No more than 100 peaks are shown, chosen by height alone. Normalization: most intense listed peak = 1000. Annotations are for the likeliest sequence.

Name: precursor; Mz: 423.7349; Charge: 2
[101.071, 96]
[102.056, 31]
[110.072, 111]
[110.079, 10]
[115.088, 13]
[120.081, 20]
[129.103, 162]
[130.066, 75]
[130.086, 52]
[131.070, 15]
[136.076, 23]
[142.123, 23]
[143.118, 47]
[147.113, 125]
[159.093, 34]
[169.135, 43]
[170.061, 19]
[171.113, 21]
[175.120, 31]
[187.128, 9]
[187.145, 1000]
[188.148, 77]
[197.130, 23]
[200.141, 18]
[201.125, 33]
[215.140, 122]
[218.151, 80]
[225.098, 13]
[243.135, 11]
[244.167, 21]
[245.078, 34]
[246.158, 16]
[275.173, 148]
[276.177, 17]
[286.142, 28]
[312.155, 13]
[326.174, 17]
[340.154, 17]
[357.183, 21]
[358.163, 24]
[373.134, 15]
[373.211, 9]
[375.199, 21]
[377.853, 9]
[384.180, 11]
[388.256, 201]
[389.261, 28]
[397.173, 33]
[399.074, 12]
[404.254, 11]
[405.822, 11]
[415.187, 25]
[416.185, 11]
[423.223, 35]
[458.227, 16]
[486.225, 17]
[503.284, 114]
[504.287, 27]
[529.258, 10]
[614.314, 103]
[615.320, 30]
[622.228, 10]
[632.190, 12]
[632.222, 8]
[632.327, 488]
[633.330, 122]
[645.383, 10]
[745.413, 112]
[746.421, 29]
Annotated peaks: 147.113 = y1 | 218.151 = y2 | 275.173 = y3 | 388.256 = y4 | 503.284 = y5 | 632.327 = y6 | 745.413 = y7 | 373.211 = y7^2 | 215.140 = b2 | 129.103 = y1-H2O | 130.086 = y1-NH3 | 200.141 = y2-H2O | 201.125 = y2-NH3 | 614.314 = y6-H2O | 197.130 = b2-H2O | 326.174 = b3-H2O | 187.145 = a2 | 143.118 = internal-LG-CO | 171.113 = internal-LG | 243.135 = internal-LE | 245.078 = internal-ED | 286.142 = internal-DLG | 340.154 = internal-LED-H2O | 358.163 = internal-LED | 415.187 = internal-EDLG | 102.056 = immonium E | 188.148 = a2 M+1 | 276.177 = y3 M+1 | 389.261 = y4 M+1 | 504.287 = y5 M+1 | 615.320 = y6-H2O M+1 | 633.330 = y6 M+1 | 746.421 = y7 M+1
Best hit: TLEDLGAK
Chance of being right: 99%
Molecular formula: C36H63N9O14 | Calculated monoisotopic mass: 845.4494 Da | Precursor mass error: +6.8 ppm | Bonds covered: 7 of 7 | Protein match: Large ribosomal subunit protein bL12m (MNP1, P53163) | Protein positions: 183-190 | Taxon: Saccharomyces cerevisiae | Neutral mass: 845.455 Da | Stretches of unproven order: none

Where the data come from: The analysed material came from Saccharomyces cerevisiae. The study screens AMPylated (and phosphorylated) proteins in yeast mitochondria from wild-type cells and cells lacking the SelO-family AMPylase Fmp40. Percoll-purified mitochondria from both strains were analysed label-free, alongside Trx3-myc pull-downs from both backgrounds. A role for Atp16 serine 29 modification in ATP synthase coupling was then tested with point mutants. Proteins were cut into peptides with trypsin. Precursors were fragmented using HCD.